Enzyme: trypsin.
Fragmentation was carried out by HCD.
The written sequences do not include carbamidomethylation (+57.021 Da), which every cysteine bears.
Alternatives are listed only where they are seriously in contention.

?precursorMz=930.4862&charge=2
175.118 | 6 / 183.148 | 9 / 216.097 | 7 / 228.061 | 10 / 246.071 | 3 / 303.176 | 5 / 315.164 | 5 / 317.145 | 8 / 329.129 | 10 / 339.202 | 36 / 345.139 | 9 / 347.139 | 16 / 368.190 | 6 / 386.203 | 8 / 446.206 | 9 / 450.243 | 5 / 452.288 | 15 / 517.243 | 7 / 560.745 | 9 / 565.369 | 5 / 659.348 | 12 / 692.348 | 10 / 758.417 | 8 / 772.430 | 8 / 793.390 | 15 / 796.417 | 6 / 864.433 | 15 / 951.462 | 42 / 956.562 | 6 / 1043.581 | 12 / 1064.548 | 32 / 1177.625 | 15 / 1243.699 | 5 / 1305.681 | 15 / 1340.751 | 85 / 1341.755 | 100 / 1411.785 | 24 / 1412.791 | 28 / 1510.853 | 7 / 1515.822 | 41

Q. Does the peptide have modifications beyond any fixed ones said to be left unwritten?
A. Yes, record carbamylation on the N-terminus.

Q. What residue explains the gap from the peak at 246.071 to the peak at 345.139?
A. A difference of 99.068 is observed; it matches valine (V), residue mass 99.068.

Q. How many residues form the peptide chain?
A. 16 residues long.

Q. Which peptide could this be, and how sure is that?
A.
- [Carbamyl]-SDVPIQLLSATNQFQR, 99%

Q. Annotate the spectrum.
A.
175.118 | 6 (y1) / 183.148 | 9 (n/a) / 216.097 | 7 (n/a) / 228.061 | 10 (b2-H2O) / 246.071 | 3 (b2) / 303.176 | 5 (y2) / 315.164 | 5 (n/a) / 317.145 | 8 (a3) / 329.129 | 10 (n/a) / 339.202 | 36 (int PIQ) / 345.139 | 9 (b3) / 347.139 | 16 (n/a) / 368.190 | 6 (n/a) / 386.203 | 8 (n/a) / 446.206 | 9 (n/a) / 450.243 | 5 (y3) / 452.288 | 15 (int PIQL) / 517.243 | 7 (n/a) / 560.745 | 9 (n/a) / 565.369 | 5 (int PIQLL) / 659.348 | 12 (n/a) / 692.348 | 10 (y5) / 758.417 | 8 (y13++) / 772.430 | 8 (n/a) / 793.390 | 15 (y6) / 796.417 | 6 (b7) / 864.433 | 15 (y7) / 951.462 | 42 (y8) / 956.562 | 6 (n/a) / 1043.581 | 12 (n/a) / 1064.548 | 32 (y9) / 1177.625 | 15 (y10) / 1243.699 | 5 (n/a) / 1305.681 | 15 (y11) / 1340.751 | 85 (n/a) / 1341.755 | 100 (n/a) / 1411.785 | 24 (n/a) / 1412.791 | 28 (n/a) / 1510.853 | 7 (n/a) / 1515.822 | 41 (y13)